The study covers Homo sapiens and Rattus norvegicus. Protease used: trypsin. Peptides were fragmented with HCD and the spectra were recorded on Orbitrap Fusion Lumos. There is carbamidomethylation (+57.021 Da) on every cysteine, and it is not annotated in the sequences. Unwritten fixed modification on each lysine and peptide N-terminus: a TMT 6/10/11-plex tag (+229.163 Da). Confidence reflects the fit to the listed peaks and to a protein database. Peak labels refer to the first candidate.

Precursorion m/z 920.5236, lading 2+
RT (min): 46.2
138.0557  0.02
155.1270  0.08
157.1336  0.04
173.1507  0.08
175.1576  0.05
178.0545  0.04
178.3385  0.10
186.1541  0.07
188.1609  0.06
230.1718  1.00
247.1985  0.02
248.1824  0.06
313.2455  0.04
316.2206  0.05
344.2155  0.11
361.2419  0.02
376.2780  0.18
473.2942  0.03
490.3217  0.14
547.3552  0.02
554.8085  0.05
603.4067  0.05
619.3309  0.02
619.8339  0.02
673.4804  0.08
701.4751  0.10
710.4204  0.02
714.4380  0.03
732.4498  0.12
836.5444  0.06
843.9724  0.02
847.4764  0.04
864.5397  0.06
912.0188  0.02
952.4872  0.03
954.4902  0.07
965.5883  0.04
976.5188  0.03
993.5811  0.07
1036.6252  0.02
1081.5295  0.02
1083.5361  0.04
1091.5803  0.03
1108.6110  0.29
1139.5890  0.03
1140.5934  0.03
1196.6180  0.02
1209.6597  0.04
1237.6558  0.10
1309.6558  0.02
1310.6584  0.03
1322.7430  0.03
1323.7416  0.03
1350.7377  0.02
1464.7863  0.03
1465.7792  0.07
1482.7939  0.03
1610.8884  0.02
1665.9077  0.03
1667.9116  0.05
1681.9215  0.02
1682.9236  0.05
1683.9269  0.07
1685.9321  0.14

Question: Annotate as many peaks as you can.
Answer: y1 376.2780; y2 490.3217; y3 603.4067; y4 732.4498; y5 847.4764; y6 976.5188; y7 1139.5890; b1 344.2155; b2 701.4751; b3 864.5397; b4 993.5811; b5 1108.6110; b5²⁺ 554.8085; b6 1237.6558; b6²⁺ 619.3309; b7 1350.7377; b8 1464.7863; y2-NH3 473.2942; y4-H2O 714.4380; b5-NH3 1091.5803; a1 316.2206; a2 673.4804; a3 836.5444; a4 965.5883; a6 1209.6597; a7 1322.7430; precursor-NH3²⁺ 912.0188; whole tag 230.1718; b6²⁺ isotope 619.8339; y7 isotope 1140.5934; a7 isotope 1323.7416

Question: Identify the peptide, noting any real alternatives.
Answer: NKYEDEINK
P(correct): 0.99

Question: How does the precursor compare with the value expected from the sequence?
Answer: theoretical_mz=920.5246; error=-1.1 ppm.

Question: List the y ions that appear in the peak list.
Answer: y1, y2, y3, y4, y5, y6 and y7.

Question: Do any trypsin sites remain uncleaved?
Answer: Yes; the enzyme missed 1, after K2.